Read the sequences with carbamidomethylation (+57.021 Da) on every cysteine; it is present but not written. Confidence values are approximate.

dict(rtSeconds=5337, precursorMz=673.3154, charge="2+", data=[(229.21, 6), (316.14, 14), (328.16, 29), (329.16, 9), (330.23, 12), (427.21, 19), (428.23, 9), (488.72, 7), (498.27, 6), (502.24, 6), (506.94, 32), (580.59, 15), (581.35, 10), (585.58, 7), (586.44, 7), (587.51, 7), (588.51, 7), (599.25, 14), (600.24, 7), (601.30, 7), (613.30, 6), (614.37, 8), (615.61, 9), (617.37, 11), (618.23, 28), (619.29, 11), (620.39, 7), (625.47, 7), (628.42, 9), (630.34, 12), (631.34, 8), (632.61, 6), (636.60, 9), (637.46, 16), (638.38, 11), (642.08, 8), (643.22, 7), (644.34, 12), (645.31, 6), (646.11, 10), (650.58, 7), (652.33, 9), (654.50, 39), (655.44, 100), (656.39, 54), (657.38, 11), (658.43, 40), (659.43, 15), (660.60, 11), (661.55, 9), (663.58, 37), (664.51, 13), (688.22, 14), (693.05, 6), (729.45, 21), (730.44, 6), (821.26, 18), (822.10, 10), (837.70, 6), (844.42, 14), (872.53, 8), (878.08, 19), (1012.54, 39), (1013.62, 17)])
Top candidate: S[Formyl]AM[Oxidation]PADAPLCLR
Confidence in the match: tentative
Also possible: [Formyl]-SAM[Oxidation]PADAPLCLR, doubtful
The fragments leave the site open.
Source protein: Fibromodulin (FMOD, Q06828) | Precursor neutral mass: 1344.616 Da
Assignments (first sequence): 658.43: y5, 729.45: y6, 844.42: y7, 1012.54: y9, 506.94: y9(2+), 580.59: y10(2+), 502.24: b5, 617.37: b6, 688.22: b7, 316.14: b3-H2O, 599.25: b6-H2O, 659.43: y5+i, 730.44: y6+i, 1013.62: y9+i

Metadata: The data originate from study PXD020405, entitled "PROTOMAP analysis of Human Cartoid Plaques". Origin (species): Homo sapiens. Experimental condition: material: carotid atherosclerotic plaque tissue; clinical group: carotid atherosclerosis; method: SDS-PAGE in-gel tryptic digest, label-free LC-MS/MS; fraction: gel band 8. The proteins had been digested by trypsin. Precursor fragmentation: CID. Fragments were measured at unit resolution, so match them within 0.5 m/z.